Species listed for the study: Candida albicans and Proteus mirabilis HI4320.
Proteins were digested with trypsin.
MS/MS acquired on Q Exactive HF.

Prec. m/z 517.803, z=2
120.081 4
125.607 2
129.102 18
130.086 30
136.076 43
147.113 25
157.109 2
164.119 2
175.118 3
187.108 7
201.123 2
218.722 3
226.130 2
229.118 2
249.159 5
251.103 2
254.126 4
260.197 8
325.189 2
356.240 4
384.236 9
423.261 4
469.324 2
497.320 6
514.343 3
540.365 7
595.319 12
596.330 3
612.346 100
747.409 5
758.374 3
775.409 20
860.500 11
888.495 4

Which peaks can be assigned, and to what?
147.113 y1 +K, 260.197 y2 +L, 423.261 y3 +Y, 384.236 b3 +RNL, 497.320 b4 +L, 612.346 b5 +D, 775.409 b6 +Y, 888.495 b7 +L, 129.102 y1-H2O, 130.086 y1-NH3, 254.126 b2-NH3, 595.319 b5-NH3, 356.240 a3, 469.324 a4, 747.409 a6, 860.500 a7, 201.123 int. LD-CO, 229.118 int. LD, 136.076 Imm-Y

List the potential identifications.
1. RNLLDYLK (high)

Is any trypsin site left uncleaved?
1, C-terminal to R1.